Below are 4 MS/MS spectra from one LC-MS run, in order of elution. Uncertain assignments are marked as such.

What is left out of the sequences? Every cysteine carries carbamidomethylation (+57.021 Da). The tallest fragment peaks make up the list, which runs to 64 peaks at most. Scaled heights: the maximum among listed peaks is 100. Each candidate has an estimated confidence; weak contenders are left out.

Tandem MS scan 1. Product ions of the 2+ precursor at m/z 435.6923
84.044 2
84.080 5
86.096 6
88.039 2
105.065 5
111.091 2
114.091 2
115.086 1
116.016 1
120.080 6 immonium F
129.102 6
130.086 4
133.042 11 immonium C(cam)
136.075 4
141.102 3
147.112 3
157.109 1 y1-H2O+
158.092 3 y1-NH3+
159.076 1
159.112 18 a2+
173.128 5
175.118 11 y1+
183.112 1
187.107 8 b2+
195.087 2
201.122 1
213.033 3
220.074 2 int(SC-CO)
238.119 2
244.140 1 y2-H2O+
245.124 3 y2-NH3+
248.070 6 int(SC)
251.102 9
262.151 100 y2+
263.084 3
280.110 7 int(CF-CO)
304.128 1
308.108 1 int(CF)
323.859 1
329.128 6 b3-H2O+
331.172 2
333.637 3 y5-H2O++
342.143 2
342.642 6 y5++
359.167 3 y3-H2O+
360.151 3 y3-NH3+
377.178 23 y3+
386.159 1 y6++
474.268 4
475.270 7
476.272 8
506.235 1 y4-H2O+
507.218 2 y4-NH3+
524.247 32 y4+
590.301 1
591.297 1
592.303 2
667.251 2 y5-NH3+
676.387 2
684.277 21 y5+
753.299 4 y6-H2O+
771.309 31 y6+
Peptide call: VSCFN(+0.98)SR (99%)
Modified residues: deamidation on N5; Elemental formula: C35H55N11O13S; Bonds covered: 6 of 6

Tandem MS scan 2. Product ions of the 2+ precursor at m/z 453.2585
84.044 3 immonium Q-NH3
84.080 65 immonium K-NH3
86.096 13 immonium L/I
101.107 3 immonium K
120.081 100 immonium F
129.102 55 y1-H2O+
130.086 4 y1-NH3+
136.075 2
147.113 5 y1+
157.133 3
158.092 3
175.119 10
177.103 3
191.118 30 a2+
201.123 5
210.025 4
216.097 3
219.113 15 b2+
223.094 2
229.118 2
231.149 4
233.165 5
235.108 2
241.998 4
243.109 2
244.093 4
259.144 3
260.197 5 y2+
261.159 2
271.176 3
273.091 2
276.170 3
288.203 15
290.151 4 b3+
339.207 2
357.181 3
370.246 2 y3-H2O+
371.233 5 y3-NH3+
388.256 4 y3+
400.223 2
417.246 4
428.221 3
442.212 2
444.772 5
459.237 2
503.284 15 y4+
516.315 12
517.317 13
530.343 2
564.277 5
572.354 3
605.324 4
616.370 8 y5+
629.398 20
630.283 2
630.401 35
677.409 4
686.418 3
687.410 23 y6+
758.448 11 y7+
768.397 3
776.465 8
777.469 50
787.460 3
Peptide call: FAALN(+0.98)QLK (99%)
Modified residues: deamidation on N5; Elemental formula: C42H68N10O12; Bonds covered: 7 of 7

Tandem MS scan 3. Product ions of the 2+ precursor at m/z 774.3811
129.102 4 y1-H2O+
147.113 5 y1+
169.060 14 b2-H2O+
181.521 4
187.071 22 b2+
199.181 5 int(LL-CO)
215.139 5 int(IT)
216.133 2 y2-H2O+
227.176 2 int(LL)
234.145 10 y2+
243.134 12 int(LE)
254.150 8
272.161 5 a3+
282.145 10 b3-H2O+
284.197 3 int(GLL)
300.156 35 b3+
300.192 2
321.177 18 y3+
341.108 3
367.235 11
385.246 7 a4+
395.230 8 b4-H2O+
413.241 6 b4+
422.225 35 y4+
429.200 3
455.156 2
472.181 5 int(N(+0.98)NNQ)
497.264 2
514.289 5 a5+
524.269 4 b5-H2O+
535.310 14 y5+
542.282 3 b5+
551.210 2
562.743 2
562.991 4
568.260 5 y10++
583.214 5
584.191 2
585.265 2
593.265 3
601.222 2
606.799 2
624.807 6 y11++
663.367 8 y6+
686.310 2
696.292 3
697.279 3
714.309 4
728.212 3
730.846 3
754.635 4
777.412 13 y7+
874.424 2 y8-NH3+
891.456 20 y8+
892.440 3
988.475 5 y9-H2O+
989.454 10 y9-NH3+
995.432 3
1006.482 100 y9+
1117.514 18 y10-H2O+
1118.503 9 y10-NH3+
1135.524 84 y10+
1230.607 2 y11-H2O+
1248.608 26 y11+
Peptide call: EGLLEN(+0.98)NNQITSSK (75%); EGLLENN(+0.98)NQITSSK (20%)
Taxon: Pisum sativum

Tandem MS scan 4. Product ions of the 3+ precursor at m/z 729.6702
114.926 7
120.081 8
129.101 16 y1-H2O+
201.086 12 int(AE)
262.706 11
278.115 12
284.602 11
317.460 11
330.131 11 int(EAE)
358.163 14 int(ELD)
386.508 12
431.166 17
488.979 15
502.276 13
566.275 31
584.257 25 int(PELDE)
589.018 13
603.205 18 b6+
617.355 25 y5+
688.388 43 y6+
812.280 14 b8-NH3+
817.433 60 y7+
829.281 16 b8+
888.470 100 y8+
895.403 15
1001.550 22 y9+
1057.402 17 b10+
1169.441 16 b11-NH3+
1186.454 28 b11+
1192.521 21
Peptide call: N(+0.98)GDNNSPELDELAEAEELVK (70%); NGDN(+0.98)NSPELDELAEAEELVK (10%); NGDNN(+0.98)SPELDELAEAEELVK (5%)
Taxon: Pisum sativum

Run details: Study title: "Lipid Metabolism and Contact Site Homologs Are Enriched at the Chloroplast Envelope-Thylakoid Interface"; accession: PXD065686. The biological source of the sample is Lathyrus oleraceus. Sample details: material: chloroplast membrane fraction; extract: sucrose gradient membrane fraction, in-gel tryptic digest. The enzyme used for digestion was trypsin. Spectra were acquired on Orbitrap Eclipse.